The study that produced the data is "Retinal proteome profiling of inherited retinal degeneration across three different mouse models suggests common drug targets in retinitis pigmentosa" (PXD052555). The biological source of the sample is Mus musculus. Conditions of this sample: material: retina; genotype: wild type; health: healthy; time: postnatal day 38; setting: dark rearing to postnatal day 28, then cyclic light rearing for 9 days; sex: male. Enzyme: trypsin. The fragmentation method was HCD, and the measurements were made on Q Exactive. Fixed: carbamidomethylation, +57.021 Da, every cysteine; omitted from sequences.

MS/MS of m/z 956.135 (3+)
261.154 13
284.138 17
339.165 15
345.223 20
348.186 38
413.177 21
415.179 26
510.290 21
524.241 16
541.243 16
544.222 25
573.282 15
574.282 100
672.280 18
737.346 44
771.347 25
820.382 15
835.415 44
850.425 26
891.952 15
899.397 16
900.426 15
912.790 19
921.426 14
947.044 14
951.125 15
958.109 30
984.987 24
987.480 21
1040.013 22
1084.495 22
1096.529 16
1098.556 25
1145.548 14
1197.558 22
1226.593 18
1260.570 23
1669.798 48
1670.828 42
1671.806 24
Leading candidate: MPWEQVQGQLPALQDTGHLYPESGGK (confident)
Modified residues: none; Cleavages seen: 15 of 25; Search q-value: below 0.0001
Ions assigned:
261.15,y(3)
284.14,internal PW
348.19,y(4)
413.18,internal PWE
415.18,b(3)
544.22,b(4)
573.28,y(11)++
574.28,y(6)
672.28,b(5)
737.35,y(7)
771.35,b(6)
835.42,y(16)++
850.43,y(8)
891.95,y(17)++
899.40,b(7)
987.48,y(9)
1040.01,y(20)-NH3++
1084.50,b(9)
1145.55,y(11)
1197.56,b(10)
1226.59,y(23)++
1260.57,y(12)
1669.80,y(16)